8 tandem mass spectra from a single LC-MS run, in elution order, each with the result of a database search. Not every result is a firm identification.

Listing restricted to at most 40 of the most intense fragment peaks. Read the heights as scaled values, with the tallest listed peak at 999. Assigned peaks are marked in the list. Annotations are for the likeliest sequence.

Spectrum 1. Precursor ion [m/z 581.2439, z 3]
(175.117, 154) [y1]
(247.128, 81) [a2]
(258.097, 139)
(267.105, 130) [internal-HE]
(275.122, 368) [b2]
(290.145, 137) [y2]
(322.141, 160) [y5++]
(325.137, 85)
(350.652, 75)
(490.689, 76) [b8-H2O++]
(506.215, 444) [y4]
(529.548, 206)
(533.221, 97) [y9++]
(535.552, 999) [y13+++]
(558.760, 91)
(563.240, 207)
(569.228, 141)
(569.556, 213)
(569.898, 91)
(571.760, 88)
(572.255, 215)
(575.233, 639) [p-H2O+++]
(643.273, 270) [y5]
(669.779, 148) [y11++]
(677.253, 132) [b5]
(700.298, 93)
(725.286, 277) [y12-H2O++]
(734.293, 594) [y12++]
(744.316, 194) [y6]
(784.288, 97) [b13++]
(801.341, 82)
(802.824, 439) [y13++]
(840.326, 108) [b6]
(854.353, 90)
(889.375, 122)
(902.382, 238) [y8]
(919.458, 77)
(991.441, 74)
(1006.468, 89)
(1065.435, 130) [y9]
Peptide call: HHESE[Carbamidomethyl]YGTTHSEDR
Conf.: toss-up
Alternatives: HHE[Carbamidomethyl]SEYGTTHSEDR [long shot]
Measured neutral mass: 1740.710 Da

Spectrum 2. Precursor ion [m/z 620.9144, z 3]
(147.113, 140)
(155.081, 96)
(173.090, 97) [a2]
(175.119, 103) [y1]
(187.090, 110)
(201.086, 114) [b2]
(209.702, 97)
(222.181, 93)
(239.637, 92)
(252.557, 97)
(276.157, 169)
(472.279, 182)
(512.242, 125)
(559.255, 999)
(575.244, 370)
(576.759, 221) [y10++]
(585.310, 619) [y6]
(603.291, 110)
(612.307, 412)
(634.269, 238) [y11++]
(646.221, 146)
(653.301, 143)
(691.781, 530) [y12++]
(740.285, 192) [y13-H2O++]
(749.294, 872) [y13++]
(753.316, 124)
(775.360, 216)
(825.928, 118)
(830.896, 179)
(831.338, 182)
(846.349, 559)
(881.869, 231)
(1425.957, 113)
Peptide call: EAYDDDEEDH[Carbamidomethyl]PGGAQR
Conf.: toss-up
Alternatives: EAYDDDEE[Carbamidomethyl]DHPGGAQR [long shot]; EAYDDDEED[Carbamidomethyl]HPGGAQR [long shot]
Measured neutral mass: 1859.721 Da

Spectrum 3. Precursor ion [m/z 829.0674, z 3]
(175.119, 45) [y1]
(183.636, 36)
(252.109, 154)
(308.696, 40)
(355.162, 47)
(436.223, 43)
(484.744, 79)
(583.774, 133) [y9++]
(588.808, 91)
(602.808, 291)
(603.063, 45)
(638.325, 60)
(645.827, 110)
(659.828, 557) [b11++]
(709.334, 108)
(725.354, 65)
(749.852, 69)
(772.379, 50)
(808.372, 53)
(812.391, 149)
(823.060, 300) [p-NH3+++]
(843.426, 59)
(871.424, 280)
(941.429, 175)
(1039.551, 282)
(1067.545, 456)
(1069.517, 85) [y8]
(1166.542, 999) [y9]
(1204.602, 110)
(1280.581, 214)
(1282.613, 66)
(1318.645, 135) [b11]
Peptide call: YDDPEKRVVSEPIEM[Oxidation]TQEFR via the M+1 peak
Conf.: toss-up
Measured neutral mass: 2484.180 Da (M+1 peak)

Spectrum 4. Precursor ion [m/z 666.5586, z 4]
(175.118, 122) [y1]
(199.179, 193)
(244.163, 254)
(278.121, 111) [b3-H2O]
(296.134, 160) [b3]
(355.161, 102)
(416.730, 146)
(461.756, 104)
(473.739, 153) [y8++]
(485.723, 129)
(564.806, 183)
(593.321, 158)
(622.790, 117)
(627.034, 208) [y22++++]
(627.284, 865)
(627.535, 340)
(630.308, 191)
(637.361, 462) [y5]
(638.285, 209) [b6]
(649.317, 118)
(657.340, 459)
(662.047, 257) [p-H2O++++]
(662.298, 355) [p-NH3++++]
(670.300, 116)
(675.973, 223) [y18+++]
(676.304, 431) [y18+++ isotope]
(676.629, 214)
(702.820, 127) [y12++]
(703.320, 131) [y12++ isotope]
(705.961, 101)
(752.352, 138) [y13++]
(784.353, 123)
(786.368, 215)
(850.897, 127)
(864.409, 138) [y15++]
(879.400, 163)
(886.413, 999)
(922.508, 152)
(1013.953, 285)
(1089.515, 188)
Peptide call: SAHENVPNSSHVDVEDDGHSIYVR
Conf.: very likely
Cleavages seen: 9 of 23; Measured neutral mass: 2662.205 Da; Peptide ends: one end was not made by the enzyme

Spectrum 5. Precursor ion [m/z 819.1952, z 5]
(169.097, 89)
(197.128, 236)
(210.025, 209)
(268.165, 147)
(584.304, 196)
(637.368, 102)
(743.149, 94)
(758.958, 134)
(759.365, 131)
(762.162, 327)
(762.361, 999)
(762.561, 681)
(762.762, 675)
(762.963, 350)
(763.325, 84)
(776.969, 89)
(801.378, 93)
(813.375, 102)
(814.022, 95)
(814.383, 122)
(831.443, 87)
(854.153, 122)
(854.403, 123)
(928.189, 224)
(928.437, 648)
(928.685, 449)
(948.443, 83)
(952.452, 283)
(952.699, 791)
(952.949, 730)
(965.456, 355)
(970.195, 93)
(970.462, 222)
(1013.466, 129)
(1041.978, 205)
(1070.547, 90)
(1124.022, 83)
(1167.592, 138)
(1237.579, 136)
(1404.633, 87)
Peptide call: unassigned
Measured neutral mass: 4090.940 Da

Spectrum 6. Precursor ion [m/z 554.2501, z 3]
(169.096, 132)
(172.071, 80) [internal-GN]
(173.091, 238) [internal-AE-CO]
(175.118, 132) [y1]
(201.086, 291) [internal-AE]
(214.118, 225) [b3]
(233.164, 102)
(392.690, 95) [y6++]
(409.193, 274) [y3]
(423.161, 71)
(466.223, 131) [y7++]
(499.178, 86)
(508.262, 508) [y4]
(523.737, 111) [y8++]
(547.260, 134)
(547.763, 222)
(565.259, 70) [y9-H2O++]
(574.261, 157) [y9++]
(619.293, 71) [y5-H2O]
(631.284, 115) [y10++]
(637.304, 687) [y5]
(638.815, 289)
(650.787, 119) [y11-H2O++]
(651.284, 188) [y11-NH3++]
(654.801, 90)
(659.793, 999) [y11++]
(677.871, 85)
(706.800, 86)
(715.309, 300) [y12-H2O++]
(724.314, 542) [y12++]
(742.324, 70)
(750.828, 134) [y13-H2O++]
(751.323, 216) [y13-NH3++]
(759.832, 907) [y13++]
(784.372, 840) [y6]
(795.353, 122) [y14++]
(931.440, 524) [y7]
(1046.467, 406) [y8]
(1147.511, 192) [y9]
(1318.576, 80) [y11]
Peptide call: AAAEGNTDFFEVD[Dehydrated]HR
Conf.: very likely
Cleavages seen: 13 of 14; Measured neutral mass: 1659.728 Da

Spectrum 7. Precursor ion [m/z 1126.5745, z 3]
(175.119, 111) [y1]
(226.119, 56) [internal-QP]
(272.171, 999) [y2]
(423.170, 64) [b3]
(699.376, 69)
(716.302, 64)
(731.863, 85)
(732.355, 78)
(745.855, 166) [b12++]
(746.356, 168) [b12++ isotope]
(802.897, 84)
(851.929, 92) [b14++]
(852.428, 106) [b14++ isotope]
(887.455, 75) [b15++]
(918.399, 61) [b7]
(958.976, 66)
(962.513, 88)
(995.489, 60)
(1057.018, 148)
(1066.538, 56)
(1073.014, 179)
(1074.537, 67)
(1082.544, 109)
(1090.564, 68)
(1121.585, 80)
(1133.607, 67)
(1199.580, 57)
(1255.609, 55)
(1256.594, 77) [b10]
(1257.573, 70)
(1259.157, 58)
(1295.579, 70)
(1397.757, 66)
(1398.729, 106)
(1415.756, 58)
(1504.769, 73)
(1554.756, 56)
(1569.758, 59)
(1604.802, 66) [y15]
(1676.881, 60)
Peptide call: VYC[Carbamidomethyl]MVAH[Carbamidomethyl]PLQPHLVATGTNVGIIVSEFDPR
Conf.: long shot
Measured neutral mass: 3376.702 Da

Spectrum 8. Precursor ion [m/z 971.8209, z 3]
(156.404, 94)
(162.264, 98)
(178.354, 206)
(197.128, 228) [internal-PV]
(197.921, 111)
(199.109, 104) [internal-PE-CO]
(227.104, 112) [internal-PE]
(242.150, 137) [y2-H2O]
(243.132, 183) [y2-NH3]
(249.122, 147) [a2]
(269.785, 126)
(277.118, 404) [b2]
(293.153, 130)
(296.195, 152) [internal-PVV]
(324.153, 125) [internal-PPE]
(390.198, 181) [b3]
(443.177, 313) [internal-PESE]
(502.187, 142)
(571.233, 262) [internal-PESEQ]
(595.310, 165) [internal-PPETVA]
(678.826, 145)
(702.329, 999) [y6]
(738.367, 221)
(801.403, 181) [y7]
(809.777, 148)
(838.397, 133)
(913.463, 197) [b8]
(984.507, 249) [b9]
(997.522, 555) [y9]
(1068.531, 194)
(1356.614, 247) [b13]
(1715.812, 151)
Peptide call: FELPPETVAAGDEFAASLAPVVPESEQL
Conf.: very likely
Cleavages seen: 8 of 27; Taxon: Arabidopsis thaliana; Measured neutral mass: 2912.441 Da; Peptide ends: one end was not made by the enzyme

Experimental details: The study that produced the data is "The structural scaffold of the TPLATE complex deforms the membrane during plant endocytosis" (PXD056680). Sampled organism(s): Arabidopsis thaliana. Protease for the digest: trypsin.